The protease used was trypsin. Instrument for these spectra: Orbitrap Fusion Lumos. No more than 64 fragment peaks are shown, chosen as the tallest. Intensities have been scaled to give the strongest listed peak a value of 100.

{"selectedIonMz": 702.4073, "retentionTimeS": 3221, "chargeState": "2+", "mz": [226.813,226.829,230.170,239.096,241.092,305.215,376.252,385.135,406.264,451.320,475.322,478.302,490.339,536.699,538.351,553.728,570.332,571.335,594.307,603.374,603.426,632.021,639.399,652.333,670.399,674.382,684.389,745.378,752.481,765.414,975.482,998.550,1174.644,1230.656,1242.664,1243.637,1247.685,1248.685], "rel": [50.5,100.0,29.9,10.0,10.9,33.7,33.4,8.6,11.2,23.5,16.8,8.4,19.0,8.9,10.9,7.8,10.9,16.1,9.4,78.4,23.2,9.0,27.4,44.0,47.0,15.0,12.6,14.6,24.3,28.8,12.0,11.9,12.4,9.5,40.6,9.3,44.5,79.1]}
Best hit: (tmtpro)-TMN(deam)ITSK(tmtpro)
Estimated confidence: very strong, 98%
Mods: a TMTpro tag on the N-terminus, deamidation on N3 and a TMTpro tag on K7
Elemental formula: C48[13C]14H108N10[15N]4O19S
Bonds covered: 5 of 6
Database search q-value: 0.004
Order not shown by the fragments: M2-N3
Annotation:
305.215	cleaved tag
406.264	b1+
451.320	y1+
538.351	y2+
639.399	y3+
652.333	b3+
752.481	y4+
765.414	b4+
998.550	y6+